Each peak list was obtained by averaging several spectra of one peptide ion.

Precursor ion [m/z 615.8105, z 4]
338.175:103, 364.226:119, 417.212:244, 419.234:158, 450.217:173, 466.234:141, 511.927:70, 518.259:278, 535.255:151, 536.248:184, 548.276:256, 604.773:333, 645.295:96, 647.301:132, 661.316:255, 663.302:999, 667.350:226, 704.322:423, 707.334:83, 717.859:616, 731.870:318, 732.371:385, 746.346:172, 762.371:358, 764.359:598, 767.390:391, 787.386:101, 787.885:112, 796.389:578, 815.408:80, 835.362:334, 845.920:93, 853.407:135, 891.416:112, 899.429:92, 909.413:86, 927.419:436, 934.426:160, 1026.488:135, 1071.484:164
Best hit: AGVHTPGSGYVLLHHVMGETGGQR (confidence 0.99)
Mods: none; Backbone bonds with an ion: 14 of 23
Peak annotations: 717.859: y13(2+), 764.359: b9, 927.419: b10, 704.322: y7, 767.390: y14(2+), 835.362: y8, 604.773: y11(2+), 518.259: y5, 661.316: y12(2+), 417.212: y4, 536.248: y10(2+), 746.346: b9-H2O, 1071.484: y10, 934.426: y9, 466.234: b5, 1026.488: b11, 647.301: y6, 364.226: internal-LLH, 338.175: internal-VHT, 899.429: a10, 909.413: b10-H2O, 707.334: b8, 511.927: y14(3+)

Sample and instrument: Organism(s): Zea mays. These are CID spectra.